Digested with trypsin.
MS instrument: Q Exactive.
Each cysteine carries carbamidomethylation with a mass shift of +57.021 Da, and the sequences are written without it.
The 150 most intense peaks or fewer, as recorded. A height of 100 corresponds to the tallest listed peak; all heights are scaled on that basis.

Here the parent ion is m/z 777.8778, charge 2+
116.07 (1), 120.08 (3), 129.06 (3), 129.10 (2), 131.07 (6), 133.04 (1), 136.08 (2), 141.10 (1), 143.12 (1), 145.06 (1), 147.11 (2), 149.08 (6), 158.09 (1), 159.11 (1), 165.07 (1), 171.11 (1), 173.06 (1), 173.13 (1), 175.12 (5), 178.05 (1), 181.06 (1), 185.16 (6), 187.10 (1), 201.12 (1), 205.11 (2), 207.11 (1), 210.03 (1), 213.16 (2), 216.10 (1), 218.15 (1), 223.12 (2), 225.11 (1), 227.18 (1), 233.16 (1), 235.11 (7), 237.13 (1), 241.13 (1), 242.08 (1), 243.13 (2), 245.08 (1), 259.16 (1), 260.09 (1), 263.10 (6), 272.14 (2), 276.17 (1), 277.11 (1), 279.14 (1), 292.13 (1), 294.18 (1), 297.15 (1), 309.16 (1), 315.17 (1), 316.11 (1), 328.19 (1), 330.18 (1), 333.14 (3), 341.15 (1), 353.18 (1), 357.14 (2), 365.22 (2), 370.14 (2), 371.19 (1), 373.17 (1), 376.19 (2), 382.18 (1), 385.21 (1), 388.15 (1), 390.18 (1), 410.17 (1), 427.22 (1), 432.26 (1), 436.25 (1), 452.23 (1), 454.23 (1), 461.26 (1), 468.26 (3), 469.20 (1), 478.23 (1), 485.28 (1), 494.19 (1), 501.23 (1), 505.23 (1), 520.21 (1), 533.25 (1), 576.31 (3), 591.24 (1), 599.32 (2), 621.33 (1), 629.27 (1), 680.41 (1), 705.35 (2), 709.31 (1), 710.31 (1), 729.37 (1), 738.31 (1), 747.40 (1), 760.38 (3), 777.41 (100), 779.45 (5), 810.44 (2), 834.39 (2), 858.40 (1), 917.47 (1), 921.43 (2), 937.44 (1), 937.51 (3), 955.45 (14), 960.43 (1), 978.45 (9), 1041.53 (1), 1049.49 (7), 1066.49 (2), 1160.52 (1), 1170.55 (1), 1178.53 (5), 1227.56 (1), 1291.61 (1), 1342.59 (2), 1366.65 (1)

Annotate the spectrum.
- Imm-F, 120.08
- y1-H2O+, 129.10
- Imm-Y, 136.08
- a2+, 185.16
- y2-NH3+, 201.12
- b2+, 213.16
- y2+, 218.15
- DGS-H2O internal, 242.08
- DGS internal, 260.09
- b3+, 328.19
- PSGD internal, 357.14
- y3+, 365.22
- YAF internal, 382.18
- b4+, 385.21
- DGSQ internal, 388.15
- y4+, 436.25
- b5-H2O+, 454.23
- y9++, 478.23
- PSGDY internal, 520.21
- y10-H2O++, 533.25
- PSGDYA internal, 591.24
- y5+, 599.32
- y8+, 858.40
- y9-H2O+, 937.44
- y9+, 955.45
- y10-NH3+, 1066.49
- y11+, 1170.55
- y12+, 1227.56
- y13+, 1342.59

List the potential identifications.
IVDGSQPSGDYAFAK
Certainty: 99%
Apparently also in the isolation window: DFIEAGSEEGSGVTR, 2+, precursor 777.36. Ions: y1+ 175.12, b2+ 263.10, y2+ 276.17, b3+ 376.19, y4+ 432.26, b4+ 505.23, y6+ 576.31, y7+ 705.35, y8+ 834.39, y9+ 921.43, y10+ 978.45, y11+ 1049.49, y12+ 1178.53, y13+ 1291.61